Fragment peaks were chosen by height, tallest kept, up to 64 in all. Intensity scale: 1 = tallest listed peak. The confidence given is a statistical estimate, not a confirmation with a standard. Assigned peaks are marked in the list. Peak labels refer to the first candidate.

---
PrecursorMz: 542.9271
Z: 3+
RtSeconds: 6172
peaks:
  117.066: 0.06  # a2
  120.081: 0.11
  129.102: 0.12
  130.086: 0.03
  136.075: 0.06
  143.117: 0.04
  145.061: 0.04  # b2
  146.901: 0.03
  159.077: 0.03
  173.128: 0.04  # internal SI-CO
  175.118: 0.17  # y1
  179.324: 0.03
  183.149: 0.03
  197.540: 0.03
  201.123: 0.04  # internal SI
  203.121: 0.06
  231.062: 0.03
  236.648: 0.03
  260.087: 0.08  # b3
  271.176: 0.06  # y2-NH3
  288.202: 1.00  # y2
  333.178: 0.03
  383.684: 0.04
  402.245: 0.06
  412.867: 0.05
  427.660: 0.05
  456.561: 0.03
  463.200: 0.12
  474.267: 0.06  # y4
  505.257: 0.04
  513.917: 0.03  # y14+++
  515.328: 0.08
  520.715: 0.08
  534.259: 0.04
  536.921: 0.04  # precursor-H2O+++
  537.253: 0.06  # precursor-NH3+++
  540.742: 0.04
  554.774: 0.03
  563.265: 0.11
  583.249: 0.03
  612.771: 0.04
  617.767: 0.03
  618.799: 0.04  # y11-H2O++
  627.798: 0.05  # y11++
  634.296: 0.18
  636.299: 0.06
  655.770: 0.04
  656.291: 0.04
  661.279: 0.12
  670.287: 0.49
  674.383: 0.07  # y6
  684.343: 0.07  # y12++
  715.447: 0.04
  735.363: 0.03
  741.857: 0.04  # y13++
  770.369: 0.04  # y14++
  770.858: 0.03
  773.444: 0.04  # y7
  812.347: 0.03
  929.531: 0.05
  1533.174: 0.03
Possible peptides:
1) SGDIESVQVSIADLR and a calcium ion in place of two protons (+37.947 Da), position not fixed by the fragments (very likely)
From protein: Electron transfer flavoprotein subunit alpha (BATR1942_12020, A0ABM5LZP2); Protein positions: 170-184; Protein's organism: Bacillus atrophaeus; Neutral mass: 1625.759 Da

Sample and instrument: Sampled organism(s): Bacillus atrophaeus ATCC 9372. Shotgun proteomics was used to catalogue the proteome of Bacillus atrophaeus spores, a biological indicator used to test decontamination procedures. Four spore protein samples were analysed. Conditions of this sample: strain: ATCC 9372; material: spores; extract: SDS-PAGE single band, trypsin digest. The digesting enzyme was trypsin. The measurements were made on Q Exactive HF.